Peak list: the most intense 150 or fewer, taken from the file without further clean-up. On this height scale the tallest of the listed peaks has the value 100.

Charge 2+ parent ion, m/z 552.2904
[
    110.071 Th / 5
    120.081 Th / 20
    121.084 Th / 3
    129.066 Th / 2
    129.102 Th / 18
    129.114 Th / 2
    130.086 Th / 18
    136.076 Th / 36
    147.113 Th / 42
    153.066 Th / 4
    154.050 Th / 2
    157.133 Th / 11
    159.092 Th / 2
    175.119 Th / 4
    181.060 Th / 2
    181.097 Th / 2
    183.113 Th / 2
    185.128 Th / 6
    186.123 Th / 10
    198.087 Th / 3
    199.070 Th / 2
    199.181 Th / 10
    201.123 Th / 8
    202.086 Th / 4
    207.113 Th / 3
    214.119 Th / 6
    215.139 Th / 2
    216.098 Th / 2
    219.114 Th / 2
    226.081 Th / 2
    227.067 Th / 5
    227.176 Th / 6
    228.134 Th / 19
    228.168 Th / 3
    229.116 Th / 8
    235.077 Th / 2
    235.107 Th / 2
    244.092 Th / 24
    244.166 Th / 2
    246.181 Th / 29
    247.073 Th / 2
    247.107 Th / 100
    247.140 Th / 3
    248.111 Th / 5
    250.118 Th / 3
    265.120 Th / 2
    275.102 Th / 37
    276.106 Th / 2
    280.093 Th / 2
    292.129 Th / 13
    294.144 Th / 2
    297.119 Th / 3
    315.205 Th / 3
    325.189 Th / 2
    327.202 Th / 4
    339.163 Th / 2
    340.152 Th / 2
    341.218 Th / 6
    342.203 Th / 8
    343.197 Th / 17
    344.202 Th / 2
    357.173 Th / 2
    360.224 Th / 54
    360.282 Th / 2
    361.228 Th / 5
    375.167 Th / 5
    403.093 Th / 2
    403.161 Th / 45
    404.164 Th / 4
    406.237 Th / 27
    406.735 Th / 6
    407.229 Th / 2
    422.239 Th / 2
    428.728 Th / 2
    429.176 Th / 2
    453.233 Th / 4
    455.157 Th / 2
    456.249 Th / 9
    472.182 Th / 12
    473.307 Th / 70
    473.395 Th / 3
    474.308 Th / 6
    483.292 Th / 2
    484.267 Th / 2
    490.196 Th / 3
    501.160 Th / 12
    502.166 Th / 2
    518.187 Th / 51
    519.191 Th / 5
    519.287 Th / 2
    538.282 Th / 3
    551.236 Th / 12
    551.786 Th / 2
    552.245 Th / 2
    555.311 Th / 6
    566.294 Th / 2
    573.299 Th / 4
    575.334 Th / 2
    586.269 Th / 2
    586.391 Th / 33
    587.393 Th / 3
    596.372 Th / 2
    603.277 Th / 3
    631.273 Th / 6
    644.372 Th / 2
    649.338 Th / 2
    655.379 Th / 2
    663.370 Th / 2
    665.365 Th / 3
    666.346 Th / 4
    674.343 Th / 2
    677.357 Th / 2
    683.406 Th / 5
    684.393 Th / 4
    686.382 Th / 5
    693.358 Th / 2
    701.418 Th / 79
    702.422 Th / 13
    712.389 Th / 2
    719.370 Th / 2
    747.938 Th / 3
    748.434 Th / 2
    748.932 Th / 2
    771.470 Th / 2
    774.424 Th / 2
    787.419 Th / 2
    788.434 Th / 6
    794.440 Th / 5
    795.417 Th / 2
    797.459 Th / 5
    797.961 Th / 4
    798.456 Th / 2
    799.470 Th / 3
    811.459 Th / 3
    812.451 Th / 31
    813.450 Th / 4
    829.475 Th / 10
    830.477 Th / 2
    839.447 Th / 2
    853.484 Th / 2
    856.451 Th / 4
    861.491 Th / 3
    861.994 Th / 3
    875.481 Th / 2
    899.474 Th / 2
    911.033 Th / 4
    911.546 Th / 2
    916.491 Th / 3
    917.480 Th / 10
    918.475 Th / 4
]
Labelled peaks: 129.102 = y1-H2O, 130.086 = y1-NH3, 147.113 = y1, 201.123 = a2, 229.116 = b2, 327.202 = int. VIN, 342.203 = int. ELV, 403.161 = int. IC(cam)E, 404.164 = int. IC(cam)E M+1, 473.307 = y4, 474.308 = y4 M+1, 490.196 = a4, 518.187 = b4, 519.191 = b4 M+1, 586.391 = y5, 587.393 = y5 M+1, 603.277 = a5, 631.273 = b5
Likeliest peptide: DIC(cam)ELVINK (more likely than not) / DIC(cam)ELIVNK (less likely)
Two adjacent residues could be the other way round.
Precursor neutral mass: 1102.566 Da

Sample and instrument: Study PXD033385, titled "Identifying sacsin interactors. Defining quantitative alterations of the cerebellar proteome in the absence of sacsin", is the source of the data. Species in the dataset: Homo sapiens and Mus musculus. Sample details: strain: C57BL/6; material: cerebellum; genotype: wild type; extract: whole tissue lysate (8 M urea); method: Orbitrap Exploris 480. The enzyme used for digestion was trypsin. Spectra were acquired by HCD fragmentation.